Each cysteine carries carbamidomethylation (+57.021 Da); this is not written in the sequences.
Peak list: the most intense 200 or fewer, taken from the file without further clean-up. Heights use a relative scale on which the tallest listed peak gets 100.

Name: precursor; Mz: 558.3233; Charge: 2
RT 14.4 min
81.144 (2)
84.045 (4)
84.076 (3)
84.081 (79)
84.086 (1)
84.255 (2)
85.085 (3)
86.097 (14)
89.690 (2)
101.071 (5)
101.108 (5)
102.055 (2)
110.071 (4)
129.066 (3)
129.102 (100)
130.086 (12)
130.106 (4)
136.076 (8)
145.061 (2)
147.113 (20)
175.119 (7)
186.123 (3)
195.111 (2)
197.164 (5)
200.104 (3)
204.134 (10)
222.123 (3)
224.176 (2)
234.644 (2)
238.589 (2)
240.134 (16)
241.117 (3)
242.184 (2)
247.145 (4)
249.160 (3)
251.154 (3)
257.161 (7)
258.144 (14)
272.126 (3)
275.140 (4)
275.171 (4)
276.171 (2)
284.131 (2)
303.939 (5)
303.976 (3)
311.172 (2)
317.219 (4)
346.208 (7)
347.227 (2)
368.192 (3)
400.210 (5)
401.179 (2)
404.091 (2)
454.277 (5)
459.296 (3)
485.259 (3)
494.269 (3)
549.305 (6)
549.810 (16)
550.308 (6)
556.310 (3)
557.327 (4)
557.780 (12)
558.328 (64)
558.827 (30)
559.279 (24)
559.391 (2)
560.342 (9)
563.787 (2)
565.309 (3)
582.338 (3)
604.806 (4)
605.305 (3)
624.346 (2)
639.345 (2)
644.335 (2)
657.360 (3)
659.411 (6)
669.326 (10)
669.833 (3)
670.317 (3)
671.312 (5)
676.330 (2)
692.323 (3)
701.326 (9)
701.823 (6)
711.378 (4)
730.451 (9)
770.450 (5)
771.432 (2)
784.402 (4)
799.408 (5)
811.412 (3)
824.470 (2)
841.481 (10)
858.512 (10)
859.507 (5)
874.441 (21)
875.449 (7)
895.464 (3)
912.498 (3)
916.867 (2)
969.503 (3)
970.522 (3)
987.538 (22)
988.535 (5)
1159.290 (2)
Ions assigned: Imm-E-H2O 84.045, Imm-K-NH3 84.081, Imm-K-NH3 iso1 85.085, Imm-L/I 86.097, Imm-Q 101.071, a1 101.108, Imm-E 102.055, y1-H2O 129.102, y1-NH3 130.086, y1-H2O iso1 130.106, y1 147.113, b2-H2O 240.134, b2-NH3 241.117, y2-H2O 257.161, b2 258.144, y2 275.171, y3 346.208, b3-H2O 368.192, y4 459.296, y9 2+ 494.269, parent-NH3 2+ 549.810, parent-NH3 2+ iso1 550.308, b5 556.310, parent 2+ 558.328, parent 2+ iso1 558.827, y5 560.342, b6-H2O 639.345, b6 657.360, y6 659.411, y7 730.451, b7 770.450, b8 841.481, y8 858.512, y9-NH3 970.522, y9 987.538, y9 iso1 988.535
Proposed sequence: KEQAVTLAQK - near certain, 99%
Formula: C48H86N14O16
Mass error: -2.3 ppm
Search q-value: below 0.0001
Source protein: Succinate--CoA ligase [ADP-forming] subunit beta, mitochondrial (Sucla2, Q9Z2I9)
Taxon: Mus musculus
Observed mass: 1114.632 Da
Residues whose order the peaks leave open: none

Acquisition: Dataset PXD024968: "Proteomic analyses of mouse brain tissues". Organism of origin: Mus musculus. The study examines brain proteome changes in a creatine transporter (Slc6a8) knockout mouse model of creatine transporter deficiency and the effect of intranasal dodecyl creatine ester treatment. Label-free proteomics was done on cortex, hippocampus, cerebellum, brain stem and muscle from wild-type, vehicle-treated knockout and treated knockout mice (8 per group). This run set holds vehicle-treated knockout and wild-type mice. Digestion of the proteins employed trypsin. For these measurements the instrument was Q Exactive HF and fragmentation was done by HCD.